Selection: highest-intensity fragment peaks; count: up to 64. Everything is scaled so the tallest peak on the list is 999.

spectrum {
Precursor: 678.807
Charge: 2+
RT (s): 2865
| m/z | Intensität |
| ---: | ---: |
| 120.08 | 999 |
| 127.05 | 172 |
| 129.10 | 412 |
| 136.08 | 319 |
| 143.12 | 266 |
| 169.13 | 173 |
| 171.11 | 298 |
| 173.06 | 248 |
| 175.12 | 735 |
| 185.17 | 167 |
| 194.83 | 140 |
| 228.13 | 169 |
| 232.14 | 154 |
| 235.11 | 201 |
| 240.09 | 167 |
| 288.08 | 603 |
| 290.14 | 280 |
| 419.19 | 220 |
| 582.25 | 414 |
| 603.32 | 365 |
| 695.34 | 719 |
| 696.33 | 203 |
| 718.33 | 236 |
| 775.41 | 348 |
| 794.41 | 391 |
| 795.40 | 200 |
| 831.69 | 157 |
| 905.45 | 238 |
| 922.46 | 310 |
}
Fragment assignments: 175.12: y1, 290.14: y2, 419.19: y3, 582.25: y4, 695.34: y5, 794.41: y6, 922.46: y7, 173.06: b2, 288.08: b3, 228.13: internal-QV, 120.08: immonium F, 136.08: immonium Y
Peptide call: GDDFQVIYEDR
Estimated probability: 99%
Molecular formula: C59H85N15O22
Explained intensity: 58%
Backbone bonds with an ion: 9 of 10
Observed mass: 1355.599 Da

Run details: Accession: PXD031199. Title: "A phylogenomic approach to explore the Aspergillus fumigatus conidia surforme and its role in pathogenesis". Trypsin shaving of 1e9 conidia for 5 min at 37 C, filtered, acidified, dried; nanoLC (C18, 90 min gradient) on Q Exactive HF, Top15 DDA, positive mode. Experimental condition: material: conidial surface peptides (trypsin shaving); medium: potato dextrose agar. Proteolysis was carried out with trypsin. The experiment used Q Exactive HF as its mass spectrometer.